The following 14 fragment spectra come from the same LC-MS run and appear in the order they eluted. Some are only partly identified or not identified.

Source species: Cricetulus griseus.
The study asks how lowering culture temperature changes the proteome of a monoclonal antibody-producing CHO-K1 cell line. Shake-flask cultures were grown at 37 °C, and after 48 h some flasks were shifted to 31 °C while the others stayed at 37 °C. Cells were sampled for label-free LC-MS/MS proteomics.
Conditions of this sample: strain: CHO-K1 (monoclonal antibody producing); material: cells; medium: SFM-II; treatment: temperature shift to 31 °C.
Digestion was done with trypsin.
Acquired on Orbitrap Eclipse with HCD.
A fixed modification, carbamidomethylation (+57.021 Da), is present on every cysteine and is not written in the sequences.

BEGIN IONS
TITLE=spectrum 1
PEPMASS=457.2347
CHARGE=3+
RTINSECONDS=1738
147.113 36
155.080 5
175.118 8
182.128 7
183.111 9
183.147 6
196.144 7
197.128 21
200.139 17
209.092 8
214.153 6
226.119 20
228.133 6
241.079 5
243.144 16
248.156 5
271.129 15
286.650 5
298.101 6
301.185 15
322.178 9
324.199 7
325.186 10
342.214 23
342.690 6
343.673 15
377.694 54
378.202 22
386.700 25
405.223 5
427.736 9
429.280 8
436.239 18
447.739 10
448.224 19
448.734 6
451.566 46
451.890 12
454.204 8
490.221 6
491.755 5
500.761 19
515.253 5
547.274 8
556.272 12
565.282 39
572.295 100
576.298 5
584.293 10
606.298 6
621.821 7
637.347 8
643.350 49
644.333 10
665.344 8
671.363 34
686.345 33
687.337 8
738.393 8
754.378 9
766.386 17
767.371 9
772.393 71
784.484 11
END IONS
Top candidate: none found

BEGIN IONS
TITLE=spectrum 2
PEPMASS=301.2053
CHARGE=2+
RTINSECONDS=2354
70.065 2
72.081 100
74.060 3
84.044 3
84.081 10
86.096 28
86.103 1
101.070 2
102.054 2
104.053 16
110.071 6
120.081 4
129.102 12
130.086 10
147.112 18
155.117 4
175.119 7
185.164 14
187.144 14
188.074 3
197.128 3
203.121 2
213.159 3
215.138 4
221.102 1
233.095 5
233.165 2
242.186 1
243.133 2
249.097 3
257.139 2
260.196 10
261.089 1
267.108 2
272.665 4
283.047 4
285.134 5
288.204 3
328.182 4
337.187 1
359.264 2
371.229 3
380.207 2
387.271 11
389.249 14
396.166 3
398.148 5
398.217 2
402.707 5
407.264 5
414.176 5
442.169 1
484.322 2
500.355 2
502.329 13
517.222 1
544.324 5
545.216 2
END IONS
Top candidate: none found

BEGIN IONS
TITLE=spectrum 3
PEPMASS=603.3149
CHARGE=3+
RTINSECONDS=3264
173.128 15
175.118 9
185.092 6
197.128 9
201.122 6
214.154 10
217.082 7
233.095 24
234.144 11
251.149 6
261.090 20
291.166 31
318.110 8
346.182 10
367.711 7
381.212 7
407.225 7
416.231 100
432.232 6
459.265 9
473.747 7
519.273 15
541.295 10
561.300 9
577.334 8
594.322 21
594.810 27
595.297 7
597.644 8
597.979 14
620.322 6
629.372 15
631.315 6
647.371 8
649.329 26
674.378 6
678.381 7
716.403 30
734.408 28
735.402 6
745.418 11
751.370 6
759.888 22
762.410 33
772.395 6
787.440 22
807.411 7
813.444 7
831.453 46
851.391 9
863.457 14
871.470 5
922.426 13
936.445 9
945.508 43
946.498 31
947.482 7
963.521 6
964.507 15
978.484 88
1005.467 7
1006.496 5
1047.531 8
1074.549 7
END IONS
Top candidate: none found

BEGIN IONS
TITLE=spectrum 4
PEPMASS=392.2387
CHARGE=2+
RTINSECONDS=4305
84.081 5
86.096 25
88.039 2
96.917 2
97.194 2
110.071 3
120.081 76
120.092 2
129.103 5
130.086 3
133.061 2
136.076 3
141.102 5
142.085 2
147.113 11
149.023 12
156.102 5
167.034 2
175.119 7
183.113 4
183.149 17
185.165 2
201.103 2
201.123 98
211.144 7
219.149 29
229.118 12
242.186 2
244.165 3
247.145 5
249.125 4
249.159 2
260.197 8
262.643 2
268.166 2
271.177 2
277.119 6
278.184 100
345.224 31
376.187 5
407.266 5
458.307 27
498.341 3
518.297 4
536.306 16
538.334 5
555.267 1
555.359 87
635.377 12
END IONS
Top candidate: DIPLGIR (possible)
Identified fragments: 86.096: Imm-L/I | 88.039: a1 | 175.119: y1 | 183.149: int IP-CO | 201.123: a2 | 211.144: int IP | 229.118: b2 | 268.166: int PLG | 271.177: y2-NH3 | 278.184: y5^2+ | 345.224: y3 | 458.307: y4 | 538.334: y5-NH3 | 555.359: y5

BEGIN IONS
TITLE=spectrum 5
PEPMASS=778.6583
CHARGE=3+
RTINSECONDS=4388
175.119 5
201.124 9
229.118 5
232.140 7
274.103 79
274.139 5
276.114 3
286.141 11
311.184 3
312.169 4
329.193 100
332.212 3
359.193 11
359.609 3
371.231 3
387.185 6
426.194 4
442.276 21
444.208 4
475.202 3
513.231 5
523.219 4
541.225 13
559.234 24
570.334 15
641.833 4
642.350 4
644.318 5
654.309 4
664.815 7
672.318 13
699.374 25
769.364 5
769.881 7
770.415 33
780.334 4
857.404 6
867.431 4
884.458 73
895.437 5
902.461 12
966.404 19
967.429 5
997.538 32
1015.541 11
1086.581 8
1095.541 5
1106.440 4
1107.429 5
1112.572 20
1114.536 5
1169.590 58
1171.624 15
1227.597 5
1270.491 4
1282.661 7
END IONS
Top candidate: no peptide assigned
A peptide near this m/z would explain some peaks: TGDLGDINAEQLPGR/2 at m/z 778.38, with 175.119: y1 | 232.140: y2 | 274.103: b3 | 329.193: y3 | 387.185: b4 | 442.276: y4 | 444.208: b5 | 559.234: b6 | 570.334: y5 | 672.318: b7 | 699.374: y6 | 770.415: y7 | 857.404: b9 | 884.458: y8 | 997.538: y9 | 1112.572: y10 | 1169.590: y11

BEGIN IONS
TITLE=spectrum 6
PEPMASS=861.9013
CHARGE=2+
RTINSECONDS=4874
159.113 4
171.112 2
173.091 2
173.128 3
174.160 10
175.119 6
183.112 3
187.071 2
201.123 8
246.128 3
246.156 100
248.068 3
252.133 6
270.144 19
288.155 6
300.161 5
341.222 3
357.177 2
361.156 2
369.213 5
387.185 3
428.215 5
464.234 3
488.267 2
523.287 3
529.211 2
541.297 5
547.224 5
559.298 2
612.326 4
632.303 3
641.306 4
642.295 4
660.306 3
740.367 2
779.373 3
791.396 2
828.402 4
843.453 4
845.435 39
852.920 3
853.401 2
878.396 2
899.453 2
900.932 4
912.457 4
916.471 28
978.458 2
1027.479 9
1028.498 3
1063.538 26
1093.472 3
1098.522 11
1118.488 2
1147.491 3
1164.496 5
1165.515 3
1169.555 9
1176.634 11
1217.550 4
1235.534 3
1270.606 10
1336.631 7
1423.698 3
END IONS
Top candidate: none found
A peptide near this m/z would explain some peaks: LGESCLFAPANVTSEK/2 at m/z 861.92, with 171.112: b2 | 387.185: b4 | 464.234: y4 | 660.306: b6 | 845.435: y8 | 916.471: y9 | 1063.538: y10

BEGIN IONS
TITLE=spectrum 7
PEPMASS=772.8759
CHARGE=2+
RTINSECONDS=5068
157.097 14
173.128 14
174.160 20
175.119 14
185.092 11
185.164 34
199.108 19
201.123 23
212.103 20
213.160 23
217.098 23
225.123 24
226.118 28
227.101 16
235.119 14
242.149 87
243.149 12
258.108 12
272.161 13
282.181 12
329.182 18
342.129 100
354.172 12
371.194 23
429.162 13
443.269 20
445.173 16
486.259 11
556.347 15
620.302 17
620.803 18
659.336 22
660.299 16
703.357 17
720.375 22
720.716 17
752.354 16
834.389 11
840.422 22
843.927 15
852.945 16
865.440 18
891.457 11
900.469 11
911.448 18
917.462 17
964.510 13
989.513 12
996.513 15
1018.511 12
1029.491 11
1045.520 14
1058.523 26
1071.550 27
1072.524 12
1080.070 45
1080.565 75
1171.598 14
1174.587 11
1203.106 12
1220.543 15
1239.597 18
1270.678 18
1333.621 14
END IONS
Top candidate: no reliable match
A peptide near this m/z would explain some peaks: LQESPEDMPAGQTPHTVVLFAHNDLVDK/4 at m/z 772.87, with 242.149: b2 | 371.194: b3 | 703.357: y6 | 840.422: y7 | 1058.523: y9 | 1270.678: y11

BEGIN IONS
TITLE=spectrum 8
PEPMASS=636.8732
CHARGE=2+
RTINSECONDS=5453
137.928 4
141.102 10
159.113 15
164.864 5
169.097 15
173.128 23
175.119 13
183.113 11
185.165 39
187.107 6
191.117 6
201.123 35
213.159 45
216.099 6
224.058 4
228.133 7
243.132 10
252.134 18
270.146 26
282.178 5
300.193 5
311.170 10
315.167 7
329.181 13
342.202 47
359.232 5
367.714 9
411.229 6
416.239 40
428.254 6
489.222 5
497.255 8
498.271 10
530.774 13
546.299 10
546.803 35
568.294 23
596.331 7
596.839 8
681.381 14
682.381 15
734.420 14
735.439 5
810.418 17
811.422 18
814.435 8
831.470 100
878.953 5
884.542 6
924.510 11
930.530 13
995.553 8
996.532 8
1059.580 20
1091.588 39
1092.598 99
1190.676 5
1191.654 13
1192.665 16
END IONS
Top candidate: no reliable match
A peptide near this m/z would explain some peaks: ISSVQSIVPALEIANAHR/3 at m/z 635.69, with 175.119: y1 | 201.123: b2 | 497.255: y4 | 568.294: y5 | 681.381: y6 | 810.418: y7 | 1091.588: y10

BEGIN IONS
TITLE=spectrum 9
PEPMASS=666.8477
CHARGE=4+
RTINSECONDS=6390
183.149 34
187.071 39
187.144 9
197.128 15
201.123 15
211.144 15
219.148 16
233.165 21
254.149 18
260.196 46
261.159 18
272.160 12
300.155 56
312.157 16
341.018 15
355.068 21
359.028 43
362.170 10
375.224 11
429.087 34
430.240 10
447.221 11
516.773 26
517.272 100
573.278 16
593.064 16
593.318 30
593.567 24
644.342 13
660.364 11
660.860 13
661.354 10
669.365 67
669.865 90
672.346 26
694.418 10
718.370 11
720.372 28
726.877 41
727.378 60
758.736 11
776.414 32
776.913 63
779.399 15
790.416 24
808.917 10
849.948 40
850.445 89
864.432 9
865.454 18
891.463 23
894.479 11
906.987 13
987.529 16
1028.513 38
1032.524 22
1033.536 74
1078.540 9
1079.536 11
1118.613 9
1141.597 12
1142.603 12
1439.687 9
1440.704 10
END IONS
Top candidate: EGIFPAVFVQPCPEAKSMTTTILK (possible)
Identified fragments: 187.071: b2 | 187.144: y3^2+ | 260.196: y2 | 272.160: a3 | 300.155: b3 | 447.221: b4 | 660.364: y12^2+ | 660.860: y12^2+ iso1
Probably co-isolated: ADIFVDPVLHTACALDIK/3 at m/z 666.68, with 375.224: y3 | 790.416: y7 | 891.463: y8 | 1028.513: y9 | 1141.597: y10 | 1439.687: b13

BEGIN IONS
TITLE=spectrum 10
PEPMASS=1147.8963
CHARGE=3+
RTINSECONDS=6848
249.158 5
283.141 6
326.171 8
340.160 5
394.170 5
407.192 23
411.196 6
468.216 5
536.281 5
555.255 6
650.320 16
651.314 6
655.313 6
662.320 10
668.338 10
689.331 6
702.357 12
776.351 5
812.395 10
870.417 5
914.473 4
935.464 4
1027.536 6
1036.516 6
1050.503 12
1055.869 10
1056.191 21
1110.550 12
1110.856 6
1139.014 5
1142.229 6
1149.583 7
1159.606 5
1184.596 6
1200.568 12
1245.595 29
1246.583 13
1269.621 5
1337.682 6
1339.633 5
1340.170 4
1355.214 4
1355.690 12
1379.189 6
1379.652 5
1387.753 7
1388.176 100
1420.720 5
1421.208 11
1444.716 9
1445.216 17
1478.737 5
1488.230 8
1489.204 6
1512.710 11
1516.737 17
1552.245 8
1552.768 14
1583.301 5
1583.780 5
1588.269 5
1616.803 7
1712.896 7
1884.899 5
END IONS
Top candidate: YLPEVMGDGLANQINNPEVEVDITKPDMAIR (possible)
Identified fragments: 249.158: a2 | 702.357: y6 | 914.473: y8-NH3 | 1027.536: y18^2+ | 1142.229: precursor-NH3^3+ | 1159.606: y10 | 1420.720: y26^2+ | 1583.301: y29^2+ | 1712.896: y15

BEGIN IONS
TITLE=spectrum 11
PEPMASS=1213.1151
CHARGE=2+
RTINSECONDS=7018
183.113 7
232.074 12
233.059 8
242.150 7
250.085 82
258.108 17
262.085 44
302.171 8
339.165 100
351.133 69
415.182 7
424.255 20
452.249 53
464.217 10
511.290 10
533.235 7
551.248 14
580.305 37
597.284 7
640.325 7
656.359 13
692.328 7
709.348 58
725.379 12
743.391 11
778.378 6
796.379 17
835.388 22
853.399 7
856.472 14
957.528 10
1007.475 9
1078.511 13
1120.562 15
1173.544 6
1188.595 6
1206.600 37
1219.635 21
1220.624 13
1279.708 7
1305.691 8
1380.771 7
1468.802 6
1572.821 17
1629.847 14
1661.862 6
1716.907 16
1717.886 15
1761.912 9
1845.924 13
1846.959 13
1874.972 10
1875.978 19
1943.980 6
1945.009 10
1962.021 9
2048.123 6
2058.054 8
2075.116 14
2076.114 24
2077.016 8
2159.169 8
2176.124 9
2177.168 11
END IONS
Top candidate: not identified

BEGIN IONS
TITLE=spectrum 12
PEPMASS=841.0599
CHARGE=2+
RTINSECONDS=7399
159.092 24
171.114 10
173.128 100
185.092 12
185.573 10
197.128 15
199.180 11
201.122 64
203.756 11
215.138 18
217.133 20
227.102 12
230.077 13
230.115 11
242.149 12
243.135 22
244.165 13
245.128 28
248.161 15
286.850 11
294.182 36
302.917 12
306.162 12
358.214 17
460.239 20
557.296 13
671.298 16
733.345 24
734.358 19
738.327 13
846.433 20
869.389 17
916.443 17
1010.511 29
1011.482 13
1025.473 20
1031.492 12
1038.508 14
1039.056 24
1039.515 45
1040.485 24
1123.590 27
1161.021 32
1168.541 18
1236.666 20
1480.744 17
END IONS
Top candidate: no peptide assigned

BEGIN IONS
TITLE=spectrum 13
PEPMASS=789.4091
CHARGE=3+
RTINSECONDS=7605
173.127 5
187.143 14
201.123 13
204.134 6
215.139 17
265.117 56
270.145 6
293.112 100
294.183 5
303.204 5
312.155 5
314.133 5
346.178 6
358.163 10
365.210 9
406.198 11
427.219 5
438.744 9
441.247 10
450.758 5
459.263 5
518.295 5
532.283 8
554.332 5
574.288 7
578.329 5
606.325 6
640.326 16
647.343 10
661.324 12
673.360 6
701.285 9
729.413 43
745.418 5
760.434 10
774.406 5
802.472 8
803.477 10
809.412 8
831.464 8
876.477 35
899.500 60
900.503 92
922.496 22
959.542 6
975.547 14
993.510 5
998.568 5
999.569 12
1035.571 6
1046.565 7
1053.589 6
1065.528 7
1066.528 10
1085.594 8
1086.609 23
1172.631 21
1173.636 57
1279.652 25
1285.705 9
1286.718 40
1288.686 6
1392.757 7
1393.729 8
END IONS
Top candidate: TIMIATISPADVNYGETLSTLR (possible)
Identified fragments: 187.143: a2 | 215.139: b2 | 346.178: b3 | 438.744: y8^2+ | 459.263: b4 | 831.464: b8 | 876.477: y8
Probably co-isolated: YEISSVPTFLFFK/2 at m/z 789.41, with 293.112: b2 | 294.183: y2 | 406.198: b3 | 441.247: y3 | 554.332: y4 | 899.500: y7 | 998.568: y8 | 1172.631: y10

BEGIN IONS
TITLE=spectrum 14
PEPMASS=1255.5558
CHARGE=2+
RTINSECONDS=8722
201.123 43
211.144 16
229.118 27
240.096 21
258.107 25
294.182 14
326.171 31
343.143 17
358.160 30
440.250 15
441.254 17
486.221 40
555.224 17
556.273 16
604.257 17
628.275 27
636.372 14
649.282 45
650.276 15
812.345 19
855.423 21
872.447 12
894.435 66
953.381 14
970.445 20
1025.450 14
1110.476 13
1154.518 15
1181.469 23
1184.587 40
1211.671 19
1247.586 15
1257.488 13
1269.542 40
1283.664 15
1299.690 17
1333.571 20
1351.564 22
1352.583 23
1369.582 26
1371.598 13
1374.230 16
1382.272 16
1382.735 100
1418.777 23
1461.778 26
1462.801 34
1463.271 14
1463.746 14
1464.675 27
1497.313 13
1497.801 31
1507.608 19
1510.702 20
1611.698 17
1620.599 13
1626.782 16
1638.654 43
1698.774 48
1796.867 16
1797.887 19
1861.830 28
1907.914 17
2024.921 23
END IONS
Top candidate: not identified